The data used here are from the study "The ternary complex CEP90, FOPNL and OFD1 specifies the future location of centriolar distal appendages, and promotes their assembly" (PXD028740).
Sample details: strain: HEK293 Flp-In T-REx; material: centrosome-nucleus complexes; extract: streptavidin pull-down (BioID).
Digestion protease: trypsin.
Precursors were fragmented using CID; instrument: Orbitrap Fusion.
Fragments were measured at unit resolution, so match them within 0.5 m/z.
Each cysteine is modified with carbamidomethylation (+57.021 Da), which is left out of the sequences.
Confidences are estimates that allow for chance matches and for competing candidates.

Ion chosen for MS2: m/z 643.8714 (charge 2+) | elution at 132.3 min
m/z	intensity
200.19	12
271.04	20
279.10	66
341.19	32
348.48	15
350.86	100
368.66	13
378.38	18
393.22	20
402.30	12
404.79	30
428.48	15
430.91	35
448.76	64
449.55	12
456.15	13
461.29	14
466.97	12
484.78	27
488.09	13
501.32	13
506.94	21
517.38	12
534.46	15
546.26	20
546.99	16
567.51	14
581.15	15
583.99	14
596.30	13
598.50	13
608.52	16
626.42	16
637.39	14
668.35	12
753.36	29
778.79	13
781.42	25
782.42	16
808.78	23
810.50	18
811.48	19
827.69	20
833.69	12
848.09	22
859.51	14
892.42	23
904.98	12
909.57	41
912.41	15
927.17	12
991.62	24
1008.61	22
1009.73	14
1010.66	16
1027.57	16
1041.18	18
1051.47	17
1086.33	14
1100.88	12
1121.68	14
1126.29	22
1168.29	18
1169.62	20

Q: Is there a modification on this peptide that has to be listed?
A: No, there is none to report.

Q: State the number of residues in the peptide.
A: 12 residues.

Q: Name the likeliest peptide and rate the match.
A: NLISPDLGVVFL - 99%

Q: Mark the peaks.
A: 200.19 (a2), 279.10 (y2), 341.19 (b3), 378.38 (y3), 534.46 (y5), 753.36 (b7), 810.50 (b8), 859.51 (y8), 892.42 (b9-NH3), 909.57 (b9), 991.62 (b10-NH3), 1008.61 (b10), 1009.73 (b10 iso1)

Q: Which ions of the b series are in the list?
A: b3, b7, b8, b9 and b10.